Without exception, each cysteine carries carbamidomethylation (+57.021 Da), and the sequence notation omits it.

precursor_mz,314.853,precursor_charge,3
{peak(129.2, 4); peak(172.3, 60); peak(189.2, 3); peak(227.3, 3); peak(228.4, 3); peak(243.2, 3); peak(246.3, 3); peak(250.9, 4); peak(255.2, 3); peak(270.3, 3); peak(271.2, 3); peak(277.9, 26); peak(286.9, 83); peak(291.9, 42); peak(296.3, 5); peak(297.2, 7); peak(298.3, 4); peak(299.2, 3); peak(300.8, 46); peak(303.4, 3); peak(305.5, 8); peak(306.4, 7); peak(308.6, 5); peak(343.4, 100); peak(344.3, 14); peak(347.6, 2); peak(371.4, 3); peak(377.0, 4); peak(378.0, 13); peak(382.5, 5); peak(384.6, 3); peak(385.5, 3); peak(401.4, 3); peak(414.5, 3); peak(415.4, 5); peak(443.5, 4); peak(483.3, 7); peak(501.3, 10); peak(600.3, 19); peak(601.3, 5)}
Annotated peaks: {"y(3)++": 172.3, "b(2)": 189.2, "b(6)-H2O++": 291.9, "b(6)++": 300.8, "y(3)": 343.4, "y(7)++": 378.0, "y(8)++": 443.5, "b(5)": 501.3, "b(6)": 600.3, "b(6) iso1": 601.3}
Shortlist:
#1 GMKPSVPVK, near certain
Chemical formula: C42H75N11O11S; Intensity explained: 57%; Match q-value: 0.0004; Neutral mass: 941.537 Da; Residues whose order the peaks leave open: K3-S5, P7-K9

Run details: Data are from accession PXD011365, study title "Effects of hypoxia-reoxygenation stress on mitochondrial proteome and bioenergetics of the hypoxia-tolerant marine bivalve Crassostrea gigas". Source species: Magallana gigas. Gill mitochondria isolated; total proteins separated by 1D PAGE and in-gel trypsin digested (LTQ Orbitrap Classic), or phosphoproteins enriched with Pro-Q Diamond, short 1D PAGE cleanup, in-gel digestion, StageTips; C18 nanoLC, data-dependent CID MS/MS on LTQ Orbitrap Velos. Sample details: material: gill mitochondria; extract: phosphoprotein-enriched mitochondrial proteins. The proteins underwent trypsin digestion. The fragment scans are low resolution (about ±0.5 m/z).